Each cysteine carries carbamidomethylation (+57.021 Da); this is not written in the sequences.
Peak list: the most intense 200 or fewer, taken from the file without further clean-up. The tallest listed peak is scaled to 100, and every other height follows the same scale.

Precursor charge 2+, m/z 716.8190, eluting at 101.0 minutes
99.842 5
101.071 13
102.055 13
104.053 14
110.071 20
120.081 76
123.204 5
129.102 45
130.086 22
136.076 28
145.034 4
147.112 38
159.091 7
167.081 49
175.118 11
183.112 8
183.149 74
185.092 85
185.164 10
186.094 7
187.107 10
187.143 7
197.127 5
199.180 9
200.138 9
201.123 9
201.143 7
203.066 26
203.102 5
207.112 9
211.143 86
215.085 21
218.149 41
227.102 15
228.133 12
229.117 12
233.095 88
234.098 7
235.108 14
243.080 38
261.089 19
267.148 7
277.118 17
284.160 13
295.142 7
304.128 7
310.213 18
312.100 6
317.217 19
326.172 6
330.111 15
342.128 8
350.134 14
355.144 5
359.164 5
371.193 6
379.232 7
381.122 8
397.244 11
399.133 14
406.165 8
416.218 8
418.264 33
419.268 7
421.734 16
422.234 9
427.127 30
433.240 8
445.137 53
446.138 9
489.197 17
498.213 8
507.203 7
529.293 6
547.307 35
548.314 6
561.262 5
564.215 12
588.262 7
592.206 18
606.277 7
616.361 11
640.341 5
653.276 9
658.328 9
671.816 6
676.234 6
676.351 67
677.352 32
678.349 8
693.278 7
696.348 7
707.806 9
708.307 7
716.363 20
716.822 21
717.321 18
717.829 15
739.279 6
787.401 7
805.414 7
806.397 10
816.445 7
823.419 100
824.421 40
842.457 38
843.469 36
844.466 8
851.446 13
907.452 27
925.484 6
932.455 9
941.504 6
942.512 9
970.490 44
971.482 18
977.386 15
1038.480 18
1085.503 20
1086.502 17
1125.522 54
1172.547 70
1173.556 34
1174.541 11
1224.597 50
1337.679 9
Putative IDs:
  EMSDFFEETVAK (prob. 0.99)
Molecular formula: C63H93N13O23S | Theoretical neutral mass: 1431.6228 Da | Share of listed intensity explained: 47% | Bonds covered: 10 of 11 | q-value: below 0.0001 | Order not shown by the fragments: E1-M2
Fragment annotation:
ion	m/z
a1	102.055
imm M	104.053
imm F	120.081
y1-H2O	129.102
y1-NH3	130.086
y1	147.112
y2-H2O	200.138
y2-NH3	201.123
internal SD	203.066
y2	218.149
a2	233.095
a2 iso1	234.098
b2-H2O	243.080
b2	261.089
internal FF-CO	267.148
internal FE	277.118
internal FF	295.142
y3	317.217
b3-H2O	330.111
internal SDF	350.134
y4	418.264
y4 iso1	419.268
b4-H2O	445.137
b4-H2O iso1	446.138
y5-H2O	529.293
y5	547.307
y5 iso1	548.314
b5-H2O	592.206
y6	676.351
y6 iso1	677.352
precursor-H2O++	707.806
precursor-H2O++ iso1	708.307
b6-H2O	739.279
y7-H2O	805.414
y7-NH3	806.397
y7	823.419
y7 iso1	824.421
y8	970.490
y9	1085.503
y9 iso1	1086.502
y10	1172.547
y10 iso1	1173.556

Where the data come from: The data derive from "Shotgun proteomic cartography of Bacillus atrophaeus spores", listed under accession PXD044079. organism=Bacillus atrophaeus ATCC 9372. Experimental condition: strain: ATCC 9372; material: spores; extract: SDS-PAGE single band, trypsin digest. Digestion was done with trypsin. Spectra from Q Exactive HF.